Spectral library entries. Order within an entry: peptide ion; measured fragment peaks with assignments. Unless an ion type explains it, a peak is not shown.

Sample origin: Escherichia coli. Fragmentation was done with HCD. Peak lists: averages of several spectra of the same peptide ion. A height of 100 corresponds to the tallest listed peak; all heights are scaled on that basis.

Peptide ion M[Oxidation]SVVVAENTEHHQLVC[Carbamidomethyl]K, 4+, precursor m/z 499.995
<peaks>
147.11 [100] y1
235.07 [30] b2
270.15 [15] b3-CH4SO
307.14 [76] y2
334.14 [53] b3
369.21 [20] b4-CH4SO
405.22 [17] a4
406.21 [24] y3
433.21 [41] b4
461.24 [22] y7++
532.27 [16] b5
576.29 [23] y9++
624.79 [23] y10-NH3++
633.31 [40] y10++
688.82 [18] y11-H2O++
689.32 [22] y11-NH3++
724.83 [17] y12-NH3++
733.35 [50] y12++
782.88 [18] y13++
</peaks>
Confidence: confident, 99%

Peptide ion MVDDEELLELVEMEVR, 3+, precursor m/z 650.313
<peaks>
175.12 [37] y1
185.17 [13] internal LV-CO
199.18 [7] internal LL-CO
203.12 [25] a2
213.16 [7] internal LV
227.18 [6] internal LL
231.06 [5] internal DD
257.16 [6] y2-NH3
259.09 [8] internal EE
274.19 [40] y2
354.17 [6] internal EEL-H2O
360.10 [7] internal DDE
372.18 [7] internal EEL
374.12 [7] internal DEE
403.23 [14] y3
489.14 [12] internal DDEE
534.27 [50] y4
590.21 [6] b5
645.30 [12] y5-H2O
663.31 [100] y5
719.25 [19] b6
762.38 [79] y6
793.40 [14] y13-H2O++
832.34 [23] b7
875.47 [43] y7
945.42 [10] b8
986.50 [8] y8-H2O
1004.51 [35] y8
1074.47 [12] b9
1117.59 [9] y9
</peaks>
Confidence: confident, 99%

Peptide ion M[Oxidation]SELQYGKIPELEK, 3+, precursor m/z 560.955
<peaks>
101.07 [18] imm Q
102.06 [21] imm E
129.10 [83] y1-H2O
130.09 [25] y1-NH3
136.08 [43] imm Y
147.11 [44] y1
171.08 [12] b2-CH4SO
186.12 [16] internal GK
199.07 [7] internal SE-H2O
207.08 [11] a2
217.08 [8] internal SE
227.10 [14] internal PE
235.07 [16] b2
242.15 [15] internal LQ
258.14 [10] y2-H2O
276.16 [11] y2
308.17 [19] y5++
349.19 [10] internal YGK
364.12 [10] b3
389.24 [17] y3
457.27 [9] y8++
469.23 [10] internal PELE
538.80 [19] y9++
539.62 [16] parent-CH4SO+++
555.28 [14] parent-NH3+++
593.83 [15] y10-H2O++
594.32 [26] y10-NH3++
602.83 [16] y10++
615.33 [100] y5
659.37 [30] y11++
714.89 [9] y12-H2O++
715.39 [10] y12-NH3++
723.90 [16] y12++
728.42 [21] y6
767.41 [20] y13++
913.53 [21] y8
1076.60 [20] y9
</peaks>
Confidence: confident, 99%

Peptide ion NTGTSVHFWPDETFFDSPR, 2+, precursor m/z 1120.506
<peaks>
175.12 [8] y1
216.10 [8] b2
255.15 [5] y2-NH3
257.14 [4] internal HF-CO
272.17 [7] y2
285.14 [11] internal HF
359.21 [52] y3
374.17 [4] b4
443.19 [6] b5-H2O
474.23 [4] y4
525.23 [6] internal ETFF
542.26 [9] b6-H2O
560.27 [4] b6
621.30 [4] y5
669.33 [11] a7
679.32 [6] b7-H2O
680.30 [8] b7-NH3
697.33 [29] b7
768.37 [4] y6
816.40 [14] a8
826.39 [8] b8-H2O
827.38 [10] b8-NH3
840.88 [17] y13++
844.40 [34] b8
869.42 [9] y7
998.46 [21] y8
1002.50 [17] a9
1012.47 [6] b9-H2O
1013.46 [13] b9-NH3
1030.48 [27] b9
1063.49 [4] y18++
1112.01 [27] parent-NH3++
1210.54 [100] y10
1242.57 [5] b11
1379.60 [3] y11-NH3
1396.62 [67] y11
1543.70 [46] y12
1680.75 [33] y13
1779.81 [4] y14
1866.84 [3] y15
1881.83 [8] b16
</peaks>
Confidence: confident, 99%

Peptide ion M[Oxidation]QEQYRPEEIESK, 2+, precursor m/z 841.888
<peaks>
101.07 [19] imm Q
102.06 [14] imm E
112.09 [5] imm R-NH3
129.10 [58] y1-H2O
130.09 [30] y1-NH3
136.08 [11] imm Y
147.11 [53] y1
199.11 [8] internal PE-CO
212.10 [22] b2-CH4SO
216.13 [21] y2-H2O
227.10 [7] internal PE
234.15 [100] y2
259.07 [9] b2-NH3
276.10 [21] b2
341.15 [11] b3-CH4SO
345.18 [37] y3-H2O
356.15 [16] internal PEE
363.19 [19] y3
405.14 [13] b3
476.27 [10] y4
604.26 [9] b9++
788.37 [12] b6-CH4SO
809.89 [11] parent-CH4SO++
831.41 [11] y7
987.50 [9] y8
1014.47 [10] b8-CH4SO
1143.51 [33] b9-CH4SO
1150.57 [11] y9
1207.51 [15] b9
1256.60 [9] b10-CH4SO
1261.61 [9] y10-NH3
1278.64 [11] y10
1279.63 [9] y10 M+1
1385.64 [20] b11-CH4SO
1389.67 [8] y11-H2O
1407.67 [21] y11
</peaks>
Confidence: confident, 99%